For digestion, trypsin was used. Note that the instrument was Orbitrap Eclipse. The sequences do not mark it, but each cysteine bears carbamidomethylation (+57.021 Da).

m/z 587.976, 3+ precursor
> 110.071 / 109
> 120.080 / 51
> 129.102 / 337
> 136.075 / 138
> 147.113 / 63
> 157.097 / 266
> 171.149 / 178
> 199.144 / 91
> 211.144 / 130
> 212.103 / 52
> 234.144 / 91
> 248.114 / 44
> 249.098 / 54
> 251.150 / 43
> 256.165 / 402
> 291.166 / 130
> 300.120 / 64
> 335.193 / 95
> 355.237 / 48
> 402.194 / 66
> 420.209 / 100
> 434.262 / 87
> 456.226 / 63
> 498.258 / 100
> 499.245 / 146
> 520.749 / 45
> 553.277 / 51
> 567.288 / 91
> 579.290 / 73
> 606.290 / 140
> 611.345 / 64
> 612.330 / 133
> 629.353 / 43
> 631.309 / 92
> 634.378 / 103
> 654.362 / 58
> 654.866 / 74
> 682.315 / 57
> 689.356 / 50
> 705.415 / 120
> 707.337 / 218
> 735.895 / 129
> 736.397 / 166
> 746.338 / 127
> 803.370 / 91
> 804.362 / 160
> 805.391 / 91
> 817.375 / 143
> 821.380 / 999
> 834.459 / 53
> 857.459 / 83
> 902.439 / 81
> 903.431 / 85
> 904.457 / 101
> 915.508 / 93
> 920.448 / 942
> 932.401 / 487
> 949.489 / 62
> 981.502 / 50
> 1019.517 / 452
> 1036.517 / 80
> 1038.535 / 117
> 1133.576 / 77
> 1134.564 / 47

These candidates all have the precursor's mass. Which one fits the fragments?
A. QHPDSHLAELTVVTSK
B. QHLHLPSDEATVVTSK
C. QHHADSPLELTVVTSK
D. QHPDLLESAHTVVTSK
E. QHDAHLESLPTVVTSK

QHLHLPSDEATVVTSK, choice B. Matched b and y ion counts: 5 for A, 12 for B, 5 for C, 6 for D and 5 for E.

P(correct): 99%
Assignments: 147.113 (y1), 234.144 (y2), 335.193 (y3), 434.262 (y4), 634.378 (y6), 705.415 (y7), 834.459 (y8), 949.489 (y9), 1036.517 (y10), 1133.576 (y11), 567.288 (y11++), 629.353 (b5), 129.102 (y1-H2O), 248.114 (b2-H2O), 249.098 (b2-NH3), 498.258 (b4-H2O), 499.245 (b4-NH3), 611.345 (b5-H2O), 612.330 (b5-NH3), 456.226 (b8-NH3++), 520.749 (b9-NH3++), 606.290 (b11-H2O++), 300.120 (internal PSD), 110.071 (immonium H)
Likely co-fragmented peptide: GVVVNTWEGSK, 2+, precursor 588.30. Ions: 157.097 (b2), 256.165 (b3), 291.166 (y3), 355.237 (b4), 420.209 (y4), 707.337 (y6), 821.380 (y7), 920.448 (y8), 1019.517 (y9)